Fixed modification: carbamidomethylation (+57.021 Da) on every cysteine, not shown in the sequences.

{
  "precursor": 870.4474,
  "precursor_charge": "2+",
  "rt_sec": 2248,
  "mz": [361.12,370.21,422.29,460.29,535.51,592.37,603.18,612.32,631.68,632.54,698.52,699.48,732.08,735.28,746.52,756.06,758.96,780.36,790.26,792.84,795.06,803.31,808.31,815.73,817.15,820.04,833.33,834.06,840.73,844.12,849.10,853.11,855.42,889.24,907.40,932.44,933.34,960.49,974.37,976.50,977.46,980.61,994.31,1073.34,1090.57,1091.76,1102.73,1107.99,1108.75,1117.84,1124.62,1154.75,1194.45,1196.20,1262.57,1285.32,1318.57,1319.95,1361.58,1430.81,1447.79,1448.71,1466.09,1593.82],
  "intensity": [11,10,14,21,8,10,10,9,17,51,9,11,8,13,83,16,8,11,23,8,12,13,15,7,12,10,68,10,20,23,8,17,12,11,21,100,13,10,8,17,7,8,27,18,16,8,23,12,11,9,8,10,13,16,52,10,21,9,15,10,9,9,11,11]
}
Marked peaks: 422.29 [y_3], 535.51 [y_4], 632.54 [y_5], 746.52 [y_6], 833.33 [y_7], 932.44 [y_8], 1102.73 [y_10], 1262.57 [y_11], 631.68 [y_11²⁺], 1361.58 [y_12], 732.08 [y_13²⁺], 808.31 [b_7], 907.40 [b_8], 994.31 [b_9], 1318.57 [b_12], 1593.82 [b_14], 361.12 [b_3-H2O], 460.29 [b_4-H2O], 790.26 [b_7-H2O], 889.24 [b_8-H2O], 976.50 [b_9-H2O], 1090.57 [b_10-H2O], 933.34 [y_8+i], 1091.76 [b_10-H2O+i]
Possible identities:
1) NYTVCGLVSNPLFQK: 0.99
Modifications: only the fixed ones
Molecular formula: C78H122N20O23S
Bonds covered: 11 of 14
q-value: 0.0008
Precursor neutral mass: 1738.880 Da

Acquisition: Species sampled: Trypanosoma brucei. The study examines whether the Trypanosoma brucei zinc-finger protein UMSBP2 acts as a chromatin remodeler. Proteins binding UMSBP2 were captured from cell lysate on an affinity column carrying UMSBP2, eluted with high salt, separated by SDS-PAGE, and gel bands were identified by LC-MS/MS. Sample conditions: material: cell lysate; treatment: affinity pull-down with TbUMSBP2 bait; extract: high-salt eluate, SDS-PAGE gel band, tryptic digest. Digestion protease: trypsin. Acquisition: CID on LTQ Orbitrap. Fragment m/z values are accurate only to about 0.5.